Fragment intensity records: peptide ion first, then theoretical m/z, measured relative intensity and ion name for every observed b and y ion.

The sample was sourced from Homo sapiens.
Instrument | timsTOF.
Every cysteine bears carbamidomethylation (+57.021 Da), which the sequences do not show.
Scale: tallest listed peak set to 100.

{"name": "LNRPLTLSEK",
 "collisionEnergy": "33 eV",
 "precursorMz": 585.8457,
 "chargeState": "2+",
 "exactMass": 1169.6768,
 "peakList": [[276.16,24,"y2"],[363.19,100,"y3"],[384.24,48,"b3"],[476.27,17,"y4"],[481.29,12,"b4"],[577.32,22,"y5"],[594.37,63,"b5"],[690.40,43,"y6"],[695.42,69,"b6"],[787.46,66,"y7"],[808.50,45,"b7"],[895.54,68,"b8"],[943.56,11,"y8"],[1024.58,88,"b9"],[1057.60,13,"y9"]]}

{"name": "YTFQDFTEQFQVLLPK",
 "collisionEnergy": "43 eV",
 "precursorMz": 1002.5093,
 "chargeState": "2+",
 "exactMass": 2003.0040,
 "peakList": [[244.17,41,"y2"],[357.25,38,"y3"],[412.19,100,"b3"],[470.33,32,"y4"],[540.25,42,"b4"],[569.40,42,"y5"],[655.27,62,"b5"],[697.46,26,"y6"],[802.34,49,"b6"],[844.53,72,"y7"],[903.39,38,"b7"],[972.59,51,"y8"],[1032.43,52,"b8"],[1101.63,60,"y9"],[1160.49,39,"b9"],[1202.68,94,"y10"],[1349.75,44,"y11"],[1435.62,34,"b11"],[1464.77,29,"y12"],[1534.68,34,"b12"],[1592.83,38,"y13"],[1647.77,30,"b13"]]}

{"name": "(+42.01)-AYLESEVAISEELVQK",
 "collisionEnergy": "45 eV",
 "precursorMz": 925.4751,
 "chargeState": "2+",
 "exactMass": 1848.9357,
 "peakList": [[374.24,81,"y3"],[487.32,74,"y4"],[519.24,78,"b4"],[606.28,36,"b5"],[616.37,24,"y5"],[735.32,60,"b6"],[832.44,100,"y7"],[834.39,40,"b7"],[905.43,73,"b8"],[1016.56,44,"y9"],[1018.51,62,"b9"],[1115.63,68,"y10"],[1331.71,39,"y12"],[1363.63,57,"b12"]]}

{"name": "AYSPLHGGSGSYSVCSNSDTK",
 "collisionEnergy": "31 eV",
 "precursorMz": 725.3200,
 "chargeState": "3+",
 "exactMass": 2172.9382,
 "peakList": [[248.16,32,"y2"],[322.14,22,"b3"],[406.17,43,"y7 2+"],[450.22,14,"y4"],[464.22,27,"b10 2+"],[499.22,29,"y9 2+"],[507.74,29,"b11 2+"],[564.26,67,"y5"],[580.75,32,"y10 2+"],[589.27,41,"b12 2+"],[624.26,43,"y11 2+"],[632.78,100,"b13 2+"],[651.29,11,"y6"],[669.34,18,"b6"],[682.32,13,"b14 2+"],[762.33,19,"b15 2+"],[811.33,67,"y7"],[821.84,38,"y16 2+"],[862.87,40,"b17 2+"],[870.41,23,"b9"],[910.39,27,"y8"],[926.91,37,"y18 2+"],[927.43,21,"b10"],[963.90,23,"b19 2+"],[970.43,40,"y19 2+"],[997.43,38,"y9"],[1014.42,23,"b20 2+"],[1014.46,36,"b11"],[1051.96,14,"y20 2+"],[1177.53,31,"b12"],[1264.56,17,"b13"]]}

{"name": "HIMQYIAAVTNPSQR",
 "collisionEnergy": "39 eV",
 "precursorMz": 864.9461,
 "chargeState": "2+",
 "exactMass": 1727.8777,
 "peakList": [[382.19,45,"b3"],[487.26,30,"y4"],[510.25,31,"b4"],[601.31,79,"y5"],[673.31,65,"b5"],[702.35,100,"y6"],[786.40,35,"b6"],[857.43,67,"b7"],[872.46,31,"y8"],[928.47,55,"b8"],[943.50,48,"y9"],[1027.54,35,"b9"],[1056.58,16,"y10"],[1128.59,54,"b10"],[1347.70,54,"y12"],[1478.74,26,"y13"]]}

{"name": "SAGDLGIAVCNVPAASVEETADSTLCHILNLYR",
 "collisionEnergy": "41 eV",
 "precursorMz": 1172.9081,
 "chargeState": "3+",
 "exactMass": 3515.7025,
 "peakList": [[444.21,65,"b5"],[451.27,84,"y3"],[501.23,95,"b6"],[614.31,100,"b7"],[685.35,82,"b8"],[784.42,50,"b9"],[788.40,50,"y13 2+"],[791.48,26,"y6"],[1058.49,64,"b11"],[1180.58,83,"y21 2+"],[1287.14,50,"y23 2+"],[1302.70,25,"y10"],[1367.15,49,"y24 2+"],[1452.20,71,"y26 2+"]]}

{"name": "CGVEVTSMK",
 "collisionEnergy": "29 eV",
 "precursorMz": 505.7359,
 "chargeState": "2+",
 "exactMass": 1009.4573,
 "peakList": [[218.06,13,"b2"],[278.15,12,"y2"],[317.13,47,"b3"],[365.19,41,"y3"],[446.17,35,"b4"],[466.23,72,"y4"],[545.24,8,"b5"],[565.30,70,"y5"],[646.29,11,"b6"],[694.34,100,"y6"],[733.32,12,"b7"],[793.41,60,"y7"],[850.43,41,"y8"]]}

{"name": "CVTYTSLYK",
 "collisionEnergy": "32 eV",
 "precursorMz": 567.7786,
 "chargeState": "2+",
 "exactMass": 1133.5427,
 "peakList": [[260.11,66,"b2"],[310.18,100,"y2"],[361.15,61,"b3"],[510.29,65,"y4"],[524.22,62,"b4"],[611.34,48,"y5"],[625.27,54,"b5"],[712.30,23,"b6"],[774.40,30,"y6"],[825.38,23,"b7"],[875.45,73,"y7"],[974.52,36,"y8"]]}

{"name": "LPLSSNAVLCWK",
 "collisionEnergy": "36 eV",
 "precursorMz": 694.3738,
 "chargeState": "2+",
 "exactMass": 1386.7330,
 "peakList": [[211.14,69,"b2"],[324.23,63,"b3"],[333.19,93,"y2"],[411.26,35,"b4"],[493.22,27,"y3"],[498.29,30,"b5"],[606.31,100,"y4"],[612.34,38,"b6"],[683.37,24,"b7"],[705.38,30,"y5"],[776.41,31,"y6"],[782.44,31,"b8"],[890.46,78,"y7"],[895.52,85,"b9"],[977.49,61,"y8"],[1055.56,40,"b10"],[1064.52,66,"y9"],[1177.60,63,"y10"],[1274.66,50,"y11"]]}

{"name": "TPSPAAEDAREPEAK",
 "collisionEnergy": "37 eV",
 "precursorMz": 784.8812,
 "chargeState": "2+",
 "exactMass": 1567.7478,
 "peakList": [[347.19,53,"y3"],[383.19,67,"b4"],[444.25,100,"y4"],[454.23,37,"b5"],[654.31,56,"b7"],[769.34,53,"b8"],[800.43,46,"y7"],[915.45,34,"y8"],[996.47,64,"b10"],[1044.50,50,"y9"],[1115.53,28,"y10"],[1125.52,71,"b11"],[1186.57,62,"y11"],[1222.57,26,"b12"],[1283.62,39,"y12"],[1351.61,37,"b13"],[1370.65,30,"y13"],[1422.65,36,"b14"]]}